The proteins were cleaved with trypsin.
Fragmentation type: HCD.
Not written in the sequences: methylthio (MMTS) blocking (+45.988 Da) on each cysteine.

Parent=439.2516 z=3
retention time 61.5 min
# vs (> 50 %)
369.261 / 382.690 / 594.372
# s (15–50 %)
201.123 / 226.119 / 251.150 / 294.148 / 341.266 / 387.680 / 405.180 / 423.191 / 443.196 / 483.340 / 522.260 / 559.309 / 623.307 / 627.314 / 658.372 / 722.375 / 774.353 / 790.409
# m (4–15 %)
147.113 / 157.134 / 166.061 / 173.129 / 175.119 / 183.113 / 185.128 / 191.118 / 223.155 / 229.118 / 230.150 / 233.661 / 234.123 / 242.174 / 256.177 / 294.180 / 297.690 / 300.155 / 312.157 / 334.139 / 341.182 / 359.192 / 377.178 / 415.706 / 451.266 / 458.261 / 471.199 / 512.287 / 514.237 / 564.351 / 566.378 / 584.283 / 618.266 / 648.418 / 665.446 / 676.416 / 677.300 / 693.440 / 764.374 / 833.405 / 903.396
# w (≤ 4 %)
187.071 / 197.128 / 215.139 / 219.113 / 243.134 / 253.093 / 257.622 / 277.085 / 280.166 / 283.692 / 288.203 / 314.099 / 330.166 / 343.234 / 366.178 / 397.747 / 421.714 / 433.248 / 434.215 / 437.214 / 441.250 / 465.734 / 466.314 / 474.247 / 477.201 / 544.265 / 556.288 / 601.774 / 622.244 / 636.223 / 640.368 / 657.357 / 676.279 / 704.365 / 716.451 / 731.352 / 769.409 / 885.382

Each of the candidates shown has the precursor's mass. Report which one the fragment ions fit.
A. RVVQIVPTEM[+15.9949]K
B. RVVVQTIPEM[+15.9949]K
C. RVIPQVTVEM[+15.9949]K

C, peptide RVIPQVTVEM[+15.9949]K. b and y ions with a match: 4 for A, 4 for B and 16 for C.

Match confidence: secure, 99%
Assigned peaks: y1 at 147.113 | y2 at 294.148 | y3 at 423.191 | y4 at 522.260 | y5 at 623.307 | y5++ at 312.157 | y6 at 722.375 | y8++ at 474.247 | b2 at 256.177 | b3 at 369.261 | b4 at 466.314 | b4++ at 233.661 | b5 at 594.372 | b5++ at 297.690 | b6 at 693.440 | b7++ at 397.747 | y2-CH4SO at 230.150 | y3-CH4SO at 359.192 | y3-H2O at 405.180 | y4-CH4SO at 458.261 | y5-CH4SO at 559.309 | y6-H2O at 704.365 | y7-NH3 at 833.405 | y8-NH3++ at 465.734 | b6-NH3 at 676.416 | a3 at 341.266 | a5 at 566.378 | a6 at 665.446 | precursor-H2O+++ at 433.248 | precursor++ at 658.372 | internal TVE at 330.166 | internal TVEM[+15.9949] at 477.201
Probably co-isolated: LDAIEPYHSDR (3+, m/z 439.21): y1 at 175.119 | b2 at 229.118 | b3 at 300.155 | y3 at 377.178 | y4 at 514.237 | y5 at 677.300 | y6 at 774.353 | y7 at 903.396